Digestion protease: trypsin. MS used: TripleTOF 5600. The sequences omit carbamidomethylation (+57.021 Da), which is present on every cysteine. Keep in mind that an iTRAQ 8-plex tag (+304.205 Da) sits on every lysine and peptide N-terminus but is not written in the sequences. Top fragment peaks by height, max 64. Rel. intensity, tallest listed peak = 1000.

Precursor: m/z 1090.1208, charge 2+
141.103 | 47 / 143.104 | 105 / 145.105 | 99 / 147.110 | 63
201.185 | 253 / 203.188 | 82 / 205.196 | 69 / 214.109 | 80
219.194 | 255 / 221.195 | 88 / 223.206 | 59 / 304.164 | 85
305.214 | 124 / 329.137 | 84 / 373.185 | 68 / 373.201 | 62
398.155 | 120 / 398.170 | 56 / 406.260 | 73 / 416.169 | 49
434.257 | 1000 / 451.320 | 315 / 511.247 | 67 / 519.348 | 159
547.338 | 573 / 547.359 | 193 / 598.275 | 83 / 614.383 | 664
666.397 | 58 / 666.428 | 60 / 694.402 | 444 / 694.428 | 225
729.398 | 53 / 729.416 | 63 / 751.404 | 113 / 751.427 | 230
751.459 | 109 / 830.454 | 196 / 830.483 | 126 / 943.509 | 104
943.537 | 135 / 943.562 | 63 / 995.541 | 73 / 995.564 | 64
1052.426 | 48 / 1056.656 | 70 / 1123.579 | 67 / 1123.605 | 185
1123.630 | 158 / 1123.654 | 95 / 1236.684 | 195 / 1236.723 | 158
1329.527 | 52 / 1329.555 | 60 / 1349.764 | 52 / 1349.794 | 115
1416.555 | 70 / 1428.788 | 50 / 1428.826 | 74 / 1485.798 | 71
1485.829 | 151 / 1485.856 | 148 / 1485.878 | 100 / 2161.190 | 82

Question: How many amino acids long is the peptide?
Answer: Residues: 13.

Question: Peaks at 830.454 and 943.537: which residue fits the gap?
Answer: Measured gap 113.083 versus residue mass 113.084: a match to leucine or isoleucine (L/I).

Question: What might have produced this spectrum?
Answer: EIFGPFQIITDYK (prob. 0.99)

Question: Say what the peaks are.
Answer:
m/z 305.214: tag ion
m/z 373.185: int. PFQ
m/z 406.260: a1+
m/z 434.257: b1+
m/z 451.320: y1+
m/z 519.348: a2+
m/z 547.338: b2+
m/z 614.383: y2+
m/z 694.402: b3+
m/z 729.416: y3+
m/z 751.427: b4+
m/z 830.454: y4+
m/z 830.483: b5-H2O+
m/z 943.537: y5+
m/z 995.541: b6+
m/z 1123.605: b7+
m/z 1236.684: b8+
m/z 1349.764: b9+
m/z 1428.788: y9+
m/z 1485.829: y10+

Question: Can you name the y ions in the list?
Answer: y1, y2, y3, y4, y5, y9 and y10.

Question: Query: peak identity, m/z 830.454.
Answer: The peak at m/z 830.454 is assigned to y4+, which represents the last 4 residues (TDYK), charge 1+.